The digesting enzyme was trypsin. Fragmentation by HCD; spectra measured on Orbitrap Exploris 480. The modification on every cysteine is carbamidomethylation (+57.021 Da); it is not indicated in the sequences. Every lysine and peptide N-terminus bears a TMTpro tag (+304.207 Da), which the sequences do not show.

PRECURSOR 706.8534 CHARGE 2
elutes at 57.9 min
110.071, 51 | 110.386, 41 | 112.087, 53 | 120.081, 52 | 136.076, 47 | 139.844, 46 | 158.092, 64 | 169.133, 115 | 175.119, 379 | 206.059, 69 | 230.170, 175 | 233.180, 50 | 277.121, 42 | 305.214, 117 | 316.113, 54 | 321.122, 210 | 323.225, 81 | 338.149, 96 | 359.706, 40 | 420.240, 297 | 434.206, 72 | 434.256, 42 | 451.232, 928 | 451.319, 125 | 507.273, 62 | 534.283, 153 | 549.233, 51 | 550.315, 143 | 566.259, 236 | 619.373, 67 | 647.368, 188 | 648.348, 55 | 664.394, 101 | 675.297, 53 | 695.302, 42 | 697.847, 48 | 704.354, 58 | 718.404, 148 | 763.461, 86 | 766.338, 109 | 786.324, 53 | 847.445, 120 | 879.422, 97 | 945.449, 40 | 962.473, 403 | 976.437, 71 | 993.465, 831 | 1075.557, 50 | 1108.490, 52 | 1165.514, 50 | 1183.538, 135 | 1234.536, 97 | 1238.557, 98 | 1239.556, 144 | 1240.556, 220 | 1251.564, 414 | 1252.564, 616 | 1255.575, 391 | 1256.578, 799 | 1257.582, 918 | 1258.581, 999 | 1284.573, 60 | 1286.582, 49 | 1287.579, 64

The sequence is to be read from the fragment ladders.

At charge 2+, a precursor m/z of 706.8534 gives a neutral mass of 1411.692 Da.

Reading from the C-terminal end, the y series starts at water plus a proton (19.018):
y1 175.119: +156.101 = R
y2 338.149: +163.030 = M(+31.99)
y3 451.232: +113.083 = L/I
y4 566.259: +115.027 = D
y5 695.302: +129.043 = E
y6 766.338: +71.036 = A
y7 879.422: +113.084 = L/I
y8 993.465: +114.043 = N
From the final y ion to the full peptide (MH+): 419.23 = D with the terminal +304.21

b series read N-terminus first; origin at a proton (1.007):
b1 420.240: +419.233 = D with the terminal +304.21
b2 534.283: +114.043 = N
b3 647.368: +113.085 = L/I
b4 718.404: +71.036 = A
b5 847.445: +129.041 = E
b6 962.473: +115.028 = D
b7 1075.557: +113.084 = L/I
Whole peptide (MH+, less water) minus the last b ion: 319.13 = an unresolved gap

This spectrum was matched to DNLAEDIM[+31.9898]R, which has a computed mass of 1411.694 Da. Telling L from I takes more than these masses.

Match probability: 90%
Assigned peaks: y1 175.119, y2 338.149, y3 451.232, y4 566.259, y5 695.302, y6 766.338, y7 879.422, y8 993.465, b1 420.240, b2 534.283, b3 647.368, b4 718.404, b5 847.445, b6 962.473, b7 1075.557, y1-NH3 158.092, y2-NH3 321.122, y3-NH3 434.206, y4-NH3 549.233, y8-NH3 976.437, b6-NH3 945.449, a3 619.373, parent-H2O++ 697.847, internal IM[+31.9898] 277.121, internal AED 316.113, imm(R-NH3) 112.087, tag ion 305.214